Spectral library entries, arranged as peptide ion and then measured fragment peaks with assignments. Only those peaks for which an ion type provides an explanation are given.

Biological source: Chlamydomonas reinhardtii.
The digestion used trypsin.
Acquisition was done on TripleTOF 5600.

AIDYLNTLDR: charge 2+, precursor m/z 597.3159
157.131: I = 265 "a2+"
175.121: I = 46 "y1+"
185.128: I = 31 "b2+"
229.119: I = 15 "internal ID"
279.097: I = 46 "internal DY"
290.147: I = 15 "y2+"
300.158: I = 263 "b3+"
403.239: I = 15 "y3+"
463.229: I = 77 "b4+"
504.270: I = 31 "y4+"
588.308: I = 15 "p-H2O++"
601.305: I = 15 "y5-NH3+"
618.326: I = 248 "y5+"
714.379: I = 15 "y6-NH3+"
731.411: I = 279 "y6+"
894.482: I = 185 "y7+"
992.466: I = 31 "y8-NH3+"
1009.497: I = 1000 "y8+"
Confidence in the match: 99%